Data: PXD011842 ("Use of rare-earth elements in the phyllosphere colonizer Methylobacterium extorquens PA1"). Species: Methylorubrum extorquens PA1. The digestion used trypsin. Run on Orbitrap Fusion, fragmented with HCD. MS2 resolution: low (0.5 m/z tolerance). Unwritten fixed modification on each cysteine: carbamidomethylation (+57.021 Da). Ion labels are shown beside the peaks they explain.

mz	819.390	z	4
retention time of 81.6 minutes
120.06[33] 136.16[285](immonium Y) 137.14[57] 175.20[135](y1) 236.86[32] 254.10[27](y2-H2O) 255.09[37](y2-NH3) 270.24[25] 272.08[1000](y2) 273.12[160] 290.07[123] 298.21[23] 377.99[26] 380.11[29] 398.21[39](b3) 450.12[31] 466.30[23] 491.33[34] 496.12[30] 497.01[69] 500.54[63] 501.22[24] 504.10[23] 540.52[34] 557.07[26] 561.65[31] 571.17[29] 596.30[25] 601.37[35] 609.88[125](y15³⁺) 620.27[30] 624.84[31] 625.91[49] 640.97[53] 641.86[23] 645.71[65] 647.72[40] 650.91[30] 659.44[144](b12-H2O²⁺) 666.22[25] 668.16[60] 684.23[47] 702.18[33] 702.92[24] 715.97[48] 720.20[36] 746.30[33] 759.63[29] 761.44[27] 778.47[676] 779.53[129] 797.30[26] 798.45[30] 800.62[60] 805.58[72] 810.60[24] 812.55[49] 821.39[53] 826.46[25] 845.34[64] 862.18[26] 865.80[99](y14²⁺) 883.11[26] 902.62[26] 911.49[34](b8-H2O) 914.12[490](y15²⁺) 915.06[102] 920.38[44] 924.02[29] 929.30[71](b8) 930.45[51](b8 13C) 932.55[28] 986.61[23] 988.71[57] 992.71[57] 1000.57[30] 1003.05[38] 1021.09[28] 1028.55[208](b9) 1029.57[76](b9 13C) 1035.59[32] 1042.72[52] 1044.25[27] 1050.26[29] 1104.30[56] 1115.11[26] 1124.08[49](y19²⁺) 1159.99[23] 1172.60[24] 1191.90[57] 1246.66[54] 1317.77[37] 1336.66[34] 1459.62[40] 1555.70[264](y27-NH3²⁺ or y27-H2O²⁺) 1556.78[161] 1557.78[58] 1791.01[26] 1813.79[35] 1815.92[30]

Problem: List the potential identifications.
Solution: FLHVSTDEVYGSLPPDAFFTEESRYDPR, probability 0.99